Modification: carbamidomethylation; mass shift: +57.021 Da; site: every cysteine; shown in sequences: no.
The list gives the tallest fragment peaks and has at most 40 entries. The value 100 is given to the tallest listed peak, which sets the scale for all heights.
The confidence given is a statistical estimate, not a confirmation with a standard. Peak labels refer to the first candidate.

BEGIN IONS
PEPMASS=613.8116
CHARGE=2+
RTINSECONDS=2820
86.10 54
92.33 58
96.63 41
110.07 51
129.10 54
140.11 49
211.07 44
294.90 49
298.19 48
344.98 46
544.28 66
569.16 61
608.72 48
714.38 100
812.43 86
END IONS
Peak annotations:
* 544.28 = y6
* 714.38 = y8
* 86.10 = immonium L/I
Suggested sequence: SPEQAGLPGAGSR
Conf.: weak, 60%

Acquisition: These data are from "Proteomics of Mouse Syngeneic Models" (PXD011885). The sample derives from Mus musculus. Experimental condition: strain: LLCsr; tumor type: lung cancer; extract: membrane-enriched fraction. Digestion: trypsin. Fragment spectra were generated by HCD and measured on Q Exactive.